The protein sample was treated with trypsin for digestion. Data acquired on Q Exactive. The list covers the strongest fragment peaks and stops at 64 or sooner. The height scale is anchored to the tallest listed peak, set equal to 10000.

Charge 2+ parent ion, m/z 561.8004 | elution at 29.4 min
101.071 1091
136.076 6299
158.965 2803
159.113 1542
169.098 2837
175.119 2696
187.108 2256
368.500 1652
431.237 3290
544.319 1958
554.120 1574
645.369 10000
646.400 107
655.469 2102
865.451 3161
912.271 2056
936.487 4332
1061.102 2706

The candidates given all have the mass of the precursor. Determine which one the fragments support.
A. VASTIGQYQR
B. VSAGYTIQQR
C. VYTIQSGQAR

B, peptide VSAGYTIQQR.

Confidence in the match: 99%
Interpreted peaks: {"imm Q": 101.071, "imm Y": 136.076, "a2": 159.113, "b2-18": 169.098, "y1": 175.119, "b2": 187.108, "y3": 431.237, "y4": 544.319, "y5": 645.369, "y7": 865.451, "y8": 936.487}